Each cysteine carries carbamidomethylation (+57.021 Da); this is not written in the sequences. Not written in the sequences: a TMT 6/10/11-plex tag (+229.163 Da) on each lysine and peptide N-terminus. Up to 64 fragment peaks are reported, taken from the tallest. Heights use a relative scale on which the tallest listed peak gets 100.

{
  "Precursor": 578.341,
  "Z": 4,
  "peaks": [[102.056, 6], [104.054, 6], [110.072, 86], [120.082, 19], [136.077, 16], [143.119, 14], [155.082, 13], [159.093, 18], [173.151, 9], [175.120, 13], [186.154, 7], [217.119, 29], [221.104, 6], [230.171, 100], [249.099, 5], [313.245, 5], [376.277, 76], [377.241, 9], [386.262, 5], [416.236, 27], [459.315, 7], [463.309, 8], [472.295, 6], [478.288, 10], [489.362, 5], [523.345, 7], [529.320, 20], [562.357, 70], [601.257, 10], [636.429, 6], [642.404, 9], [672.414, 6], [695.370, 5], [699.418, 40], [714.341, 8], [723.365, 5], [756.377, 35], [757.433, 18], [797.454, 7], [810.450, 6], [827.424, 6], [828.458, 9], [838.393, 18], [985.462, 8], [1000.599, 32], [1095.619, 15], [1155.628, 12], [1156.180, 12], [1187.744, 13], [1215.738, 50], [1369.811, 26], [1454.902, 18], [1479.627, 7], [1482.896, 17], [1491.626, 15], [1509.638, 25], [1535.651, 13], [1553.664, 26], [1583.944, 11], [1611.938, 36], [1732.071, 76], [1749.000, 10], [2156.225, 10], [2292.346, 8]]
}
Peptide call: ADLLDTKPGIEHWK
Confidence: 0.99
Lower-ranked matches: n/a
Formula: C98[13C]12H175N22[15N]3O28
Intensity explained: 57%
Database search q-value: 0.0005
From protein: Glutamate synthase [NADPH] large chain (gltB1, Q0K672)
Protein positions: 1254-1267
Organism: Cupriavidus necator
Order not fixed by the main ion series: A1-D2, T6-K7, P8-G9
Annotated peaks: 102.056 = imm(E), 110.072 = imm(H), 155.082 = int PG, 159.093 = imm(W), 230.171 = whole tag, 376.277 = y1, 416.236 = b2, 459.315 = int TK, 529.320 = b3, 562.357 = y2, 642.404 = b4, 699.418 = y3, 757.433 = b5, 810.450 = y4-H2O, 828.458 = y4, 1095.619 = y7, 1187.744 = a7, 1215.738 = b7, 1369.811 = b9, 1454.902 = a10, 1482.896 = b10, 1583.944 = a11, 1611.938 = b11, 1749.000 = b12

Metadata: Sample: Cupriavidus necator H16. Sample conditions: strain: H16; material: cells. The sample was digested using trypsin. Run on Q Exactive. Fragments with a clear isotope pattern were recalculated as singly charged ions.